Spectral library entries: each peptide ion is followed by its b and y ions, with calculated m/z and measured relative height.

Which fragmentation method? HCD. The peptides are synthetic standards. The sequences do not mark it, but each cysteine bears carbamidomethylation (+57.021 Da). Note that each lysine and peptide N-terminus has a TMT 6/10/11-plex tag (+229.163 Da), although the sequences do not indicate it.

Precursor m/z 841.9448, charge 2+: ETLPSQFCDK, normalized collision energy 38
359.213 61 b1
376.276 90 y1
460.260 100 b2
491.303 16 y2
555.776 3 y7++
573.345 60 b3
651.333 24 y3
670.397 3 b4
757.429 7 b5
798.402 20 y4
885.488 10 b6
926.460 6 y5
1013.492 8 y6
1032.556 3 b7
1110.545 45 y7
1192.587 1 b8
1223.629 4 y8
1307.614 5 b9
1324.677 4 y9

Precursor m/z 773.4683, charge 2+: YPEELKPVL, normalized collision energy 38
231.170 9 y2
328.223 9 y3
393.234 100 b1
490.286 2 b2
577.355 3 y8++
609.860 65 b6++
619.329 11 b3
658.387 8 b7++
685.481 23 y4
707.921 15 b8++
748.371 27 b4
861.456 17 b5
927.608 7 y6
1056.650 5 y7
1153.703 50 y8
1218.714 2 b6

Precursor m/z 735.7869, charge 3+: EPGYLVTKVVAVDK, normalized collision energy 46
359.213 100 b1
376.276 78 y1
456.266 5 b2
491.303 15 y2
513.287 11 b3
590.371 10 y3
608.905 1 y7++
659.429 2 y8++
661.408 15 y4
673.908 7 b8++
676.350 18 b4
708.963 1 y9++
723.442 3 b9++
760.477 12 y5
772.976 2 b10++
789.434 11 b5
859.545 6 y6
888.503 6 b6
924.074 2 y13++

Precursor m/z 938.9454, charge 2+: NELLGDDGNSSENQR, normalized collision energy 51
175.119 37 y1
303.178 8 y2
344.213 79 b1
417.220 11 y3
473.256 100 b2
546.263 2 y4
586.340 34 b3
633.295 2 y5
699.424 8 b4
720.327 2 y6
756.445 3 b5
871.472 4 b6
891.391 6 y8
986.499 3 b7
1006.418 2 y9
1043.521 1 b8

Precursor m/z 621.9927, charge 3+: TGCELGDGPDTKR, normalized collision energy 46
175.119 100 y1
266.692 4 y2++
317.216 51 y3++
331.218 17 b1
374.729 2 y4++
388.239 18 b2
423.256 4 y5++
451.766 84 y6++
532.377 4 y2
537.791 2 y8++
548.270 43 b3
594.333 5 y9++
633.424 18 y3
677.313 66 b4
790.397 11 b5
845.504 2 y5
847.418 8 b6
902.526 25 y6
962.445 34 b7
1019.467 5 b8
1074.574 5 y8
1187.658 3 y9

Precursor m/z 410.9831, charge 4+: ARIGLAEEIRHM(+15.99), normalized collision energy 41
166.053 27 y1
229.158 47 b2++
301.207 22 b1
303.112 9 y2
314.211 69 b4++
370.753 62 b5++
406.271 60 b6++
446.940 10 b10+++
457.308 60 b2
459.213 16 y3
470.793 100 b7++
535.314 94 b8++
572.297 9 y4
591.856 12 b9++
627.414 21 b4
740.498 22 b5
811.535 12 b6
940.578 21 b7
1069.620 19 b8

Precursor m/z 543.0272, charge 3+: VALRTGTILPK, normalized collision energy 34
237.168 24 y2++
293.710 4 y3++
329.239 9 b1
335.234 19 b4++
376.276 14 y1
385.758 3 b5++
400.276 5 b2
414.269 4 b6++
464.793 8 b7++
473.328 100 y2
513.360 6 b3
521.335 18 b8++
557.861 1 y8++
577.877 34 b9++
586.413 20 y3
614.403 3 y9++
626.403 3 b10++
649.922 15 y10++
958.613 2 y7
1041.662 2 b8
1154.746 5 b9